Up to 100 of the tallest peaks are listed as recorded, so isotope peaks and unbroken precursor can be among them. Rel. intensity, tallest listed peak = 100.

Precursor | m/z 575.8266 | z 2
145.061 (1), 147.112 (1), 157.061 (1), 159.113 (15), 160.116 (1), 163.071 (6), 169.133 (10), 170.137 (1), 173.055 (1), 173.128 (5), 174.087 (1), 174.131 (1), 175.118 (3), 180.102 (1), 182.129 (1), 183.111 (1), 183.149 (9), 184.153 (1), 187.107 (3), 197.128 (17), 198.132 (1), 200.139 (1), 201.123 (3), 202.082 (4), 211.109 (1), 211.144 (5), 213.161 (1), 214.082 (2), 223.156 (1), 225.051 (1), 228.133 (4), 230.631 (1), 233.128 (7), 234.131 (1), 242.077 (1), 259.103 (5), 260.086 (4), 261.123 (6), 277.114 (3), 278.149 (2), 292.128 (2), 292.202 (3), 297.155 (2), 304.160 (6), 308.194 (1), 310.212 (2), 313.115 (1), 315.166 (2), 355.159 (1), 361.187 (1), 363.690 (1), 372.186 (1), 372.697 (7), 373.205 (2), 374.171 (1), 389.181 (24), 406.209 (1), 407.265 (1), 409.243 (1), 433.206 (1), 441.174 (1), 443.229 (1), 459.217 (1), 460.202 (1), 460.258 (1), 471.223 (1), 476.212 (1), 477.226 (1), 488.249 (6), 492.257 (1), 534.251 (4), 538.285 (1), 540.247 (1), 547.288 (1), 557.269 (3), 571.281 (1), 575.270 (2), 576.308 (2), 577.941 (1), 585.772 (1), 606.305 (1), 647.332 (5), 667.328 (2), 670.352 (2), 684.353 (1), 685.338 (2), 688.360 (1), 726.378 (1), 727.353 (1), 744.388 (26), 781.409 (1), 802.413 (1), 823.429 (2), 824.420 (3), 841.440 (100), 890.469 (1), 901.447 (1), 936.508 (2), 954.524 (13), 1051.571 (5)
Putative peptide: VPEKPQVPEK
Certainty: highly likely, 90%
Modified residues: none | Calculated monoisotopic mass: 1149.6394 Da | Mass error: -0.6 ppm | Bonds covered: 4 of 9 | Source protein: Titin (TTN, Q8WZ42) | Position in protein: 11835-11844 | Taxon: Homo sapiens | Observed mass: 1149.639 Da | Stretches of unproven order: E3-V7, P8-E9
Annotation: y1 (147.112) | a2 (169.133) | a2 iso1 (170.137) | b2 (197.128) | b2 iso1 (198.132) | y3 (373.205) | y8-H2O (936.508) | y8 (954.524) | y9 (1051.571)

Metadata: Source species: Homo sapiens. Sample conditions: material: cells; extract: streptavidin pull-down of biotinylated proteins. The digest was prepared with trypsin. Instrument = Q Exactive HF. Fragments with a clear isotope pattern were recalculated as singly charged ions.